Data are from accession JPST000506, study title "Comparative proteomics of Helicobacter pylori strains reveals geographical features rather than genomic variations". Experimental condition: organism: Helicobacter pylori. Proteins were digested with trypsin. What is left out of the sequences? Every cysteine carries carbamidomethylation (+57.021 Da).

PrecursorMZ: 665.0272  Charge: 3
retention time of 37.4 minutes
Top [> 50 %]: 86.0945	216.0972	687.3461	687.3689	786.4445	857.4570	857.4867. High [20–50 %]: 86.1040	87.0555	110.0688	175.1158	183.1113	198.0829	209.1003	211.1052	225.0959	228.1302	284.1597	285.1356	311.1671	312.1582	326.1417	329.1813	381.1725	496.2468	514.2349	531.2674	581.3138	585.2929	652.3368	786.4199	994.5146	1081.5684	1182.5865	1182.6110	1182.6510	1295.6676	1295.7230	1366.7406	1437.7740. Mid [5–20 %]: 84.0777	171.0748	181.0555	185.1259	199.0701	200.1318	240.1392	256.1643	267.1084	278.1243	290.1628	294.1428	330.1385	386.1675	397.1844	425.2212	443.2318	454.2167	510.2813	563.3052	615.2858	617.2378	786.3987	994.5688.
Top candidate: INTNIAALTSHAVGVQNNR (confidence 99%)
Modifications: none
Chemical formula: C83H141N29O28
Mass error: +4.9 ppm
Explained intensity: 43%
Cleavages seen: 14 of 18
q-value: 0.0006
Protein match: Flagellin B (flaB, Q07911)
Species: Helicobacter pylori
Neutral mass: 1992.060 Da
Order not fixed by the main ion series: I1-N2, G14-V15, Q16-N18
Fragment matches: 86.0945 -> immonium L/I; 87.0555 -> immonium N; 110.0688 -> immonium H; 175.1158 -> y1; 211.1052 -> b2-NH3; 228.1302 -> b2; 256.1643 -> internal IAA; 311.1671 -> b3-H2O; 312.1582 -> b3-NH3; 329.1813 -> b3; 330.1385 -> internal NTN; 397.1844 -> internal TSHA; 425.2212 -> b4-H2O; 443.2318 -> b4; 514.2349 -> y4-NH3; 531.2674 -> y4; 687.3461 -> y6; 786.4199 -> y7; 857.4570 -> y8; 994.5146 -> y9; 1081.5684 -> y10; 1182.5865 -> y11; 1295.6676 -> y12; 1366.7406 -> y13; 1437.7740 -> y14